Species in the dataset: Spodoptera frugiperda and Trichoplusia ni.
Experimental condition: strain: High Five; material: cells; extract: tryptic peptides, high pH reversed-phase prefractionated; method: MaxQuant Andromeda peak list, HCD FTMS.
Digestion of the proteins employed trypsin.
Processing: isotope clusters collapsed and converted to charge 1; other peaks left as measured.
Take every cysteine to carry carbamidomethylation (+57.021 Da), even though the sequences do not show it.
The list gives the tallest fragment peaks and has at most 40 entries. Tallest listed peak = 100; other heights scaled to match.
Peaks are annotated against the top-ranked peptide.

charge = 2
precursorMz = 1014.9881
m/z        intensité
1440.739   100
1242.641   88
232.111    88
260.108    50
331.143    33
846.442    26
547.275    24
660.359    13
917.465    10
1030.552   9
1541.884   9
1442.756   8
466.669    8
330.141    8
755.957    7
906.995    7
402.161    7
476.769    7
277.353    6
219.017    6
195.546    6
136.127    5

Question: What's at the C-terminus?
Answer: Lysine (K).

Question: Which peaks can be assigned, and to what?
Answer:
547.28	y5
660.36	y6
846.44	y7
917.47	y8
1030.55	y9
1242.64	y11
1440.74	y13
260.11	b2
331.14	b3
232.11	a2
330.14	internal ASGN

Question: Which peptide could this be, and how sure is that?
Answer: CVASGNPTPDIAWLLDGDK
ID confidence: confident, 99%

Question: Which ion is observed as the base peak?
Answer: For m/z 1440.739, the assignment is y13: the last 13 residues (PTPDIAWLLDGDK), charge 1+.

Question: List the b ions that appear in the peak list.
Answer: b2 and b3.